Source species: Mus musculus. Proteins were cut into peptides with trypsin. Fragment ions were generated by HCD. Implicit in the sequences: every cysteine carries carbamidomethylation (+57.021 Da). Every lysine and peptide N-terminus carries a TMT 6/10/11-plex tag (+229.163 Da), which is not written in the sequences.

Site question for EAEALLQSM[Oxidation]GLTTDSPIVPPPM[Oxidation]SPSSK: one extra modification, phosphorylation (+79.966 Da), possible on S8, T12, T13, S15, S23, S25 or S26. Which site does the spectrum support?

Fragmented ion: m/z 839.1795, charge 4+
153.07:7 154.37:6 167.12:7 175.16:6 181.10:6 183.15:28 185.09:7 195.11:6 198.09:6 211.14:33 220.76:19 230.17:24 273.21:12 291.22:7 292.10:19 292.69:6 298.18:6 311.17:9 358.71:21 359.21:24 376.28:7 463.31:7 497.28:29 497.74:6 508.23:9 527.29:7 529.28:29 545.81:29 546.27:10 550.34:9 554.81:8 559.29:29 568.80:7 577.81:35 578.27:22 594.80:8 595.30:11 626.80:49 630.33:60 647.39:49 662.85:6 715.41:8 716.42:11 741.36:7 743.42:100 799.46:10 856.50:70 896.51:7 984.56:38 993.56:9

Putting the modification on S23 matches y3+ at 550.34 and y4+ at 647.39; putting it on S25 does not. y2+ at 463.31, y3+ at 550.34 and y4+ at 647.39 can be explained by S23 but not by S26. Supporting ion data: y8++ at 578.27 and y9++ at 626.80. Fit: S23, not S15. The site is S23: EAEALLQSM[Oxidation]GLTTDSPIVPPPM[Oxidation]S[Phospho]PSSK.

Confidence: 0.99
What each peak is: 376.28 = y1+; 463.31 = y2+; 550.34 = y3+; 647.39 = y4+; 578.27 = y8++; 626.80 = y9++; 359.21 = b1+; 559.29 = b3+; 630.33 = b4+; 743.42 = b5+; 856.50 = b6+; 984.56 = b7+; 716.42 = y5-H3PO4+; 358.71 = y5-H3PO4++; 529.28 = y8-H3PO4++; 546.27 = y8-CH4SO++; 577.81 = y9-H3PO4++; 594.80 = y9-CH4SO++; 167.12 = internal-PP-CO; 183.15 = internal-PI-CO; 185.09 = internal-SP; 195.11 = internal-PP; 211.14 = internal-PI; 292.10 = internal-SM[Oxidation]G; 298.18 = internal-SPI; 230.17 = tag ion; 595.30 = y9-CH4SO++ M+1